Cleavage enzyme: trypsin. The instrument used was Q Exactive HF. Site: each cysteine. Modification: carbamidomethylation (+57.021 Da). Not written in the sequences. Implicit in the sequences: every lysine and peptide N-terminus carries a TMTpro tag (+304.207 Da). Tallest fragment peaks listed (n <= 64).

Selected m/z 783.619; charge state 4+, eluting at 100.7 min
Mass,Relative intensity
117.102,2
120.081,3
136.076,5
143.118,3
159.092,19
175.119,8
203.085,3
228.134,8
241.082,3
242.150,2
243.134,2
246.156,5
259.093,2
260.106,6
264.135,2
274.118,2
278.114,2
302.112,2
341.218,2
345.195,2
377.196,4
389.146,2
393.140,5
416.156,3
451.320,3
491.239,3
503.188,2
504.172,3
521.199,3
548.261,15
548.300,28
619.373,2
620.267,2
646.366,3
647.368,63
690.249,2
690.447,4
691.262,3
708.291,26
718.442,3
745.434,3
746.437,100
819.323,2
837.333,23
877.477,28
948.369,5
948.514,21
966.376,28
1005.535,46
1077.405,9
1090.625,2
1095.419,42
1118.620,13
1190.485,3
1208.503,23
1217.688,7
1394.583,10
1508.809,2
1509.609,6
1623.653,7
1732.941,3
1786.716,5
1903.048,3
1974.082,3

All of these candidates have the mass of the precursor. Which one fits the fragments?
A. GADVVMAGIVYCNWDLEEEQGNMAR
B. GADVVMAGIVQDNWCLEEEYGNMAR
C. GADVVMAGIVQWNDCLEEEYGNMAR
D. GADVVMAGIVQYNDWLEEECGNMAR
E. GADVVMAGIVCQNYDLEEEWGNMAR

Chosen: D (GADVVMAGIVQYNDWLEEECGNMAR).

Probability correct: 99%
Annotation: imm Y = 136.076 | imm W = 159.092 | y1 = 175.119 | internal MA = 203.085 | internal VQ = 228.134 | internal EE-H2O = 241.082 | internal AGI = 242.150 | internal LE = 243.134 | y2 = 246.156 | internal EE = 259.093 | internal MAG = 260.106 | internal DW-CO = 274.118 | internal YN = 278.114 | internal DW = 302.112 | internal IVQ = 341.218 | y3 = 377.196 | internal YND = 393.140 | internal NDW = 416.156 | y4 = 491.239 | internal QYND = 521.199 | y5 = 548.261 | b3 = 548.300 | a4 = 619.373 | b4 = 647.368 | y6-NH3 = 691.262 | y6 = 708.291 | a5 = 718.442 | b5 = 746.437 | y7-H2O = 819.323 | y7 = 837.333 | b6 = 877.477 | y8-H2O = 948.369 | b7 = 948.514 | y8 = 966.376 | b8 = 1005.535 | y9-H2O = 1077.405 | a9 = 1090.625 | y9 = 1095.419 | b9 = 1118.620 | y10-H2O = 1190.485 | y10 = 1208.503 | b10 = 1217.688 | y11 = 1394.583 | b12 = 1508.809 | y12 = 1509.609 | y13 = 1623.653 | y14 = 1786.716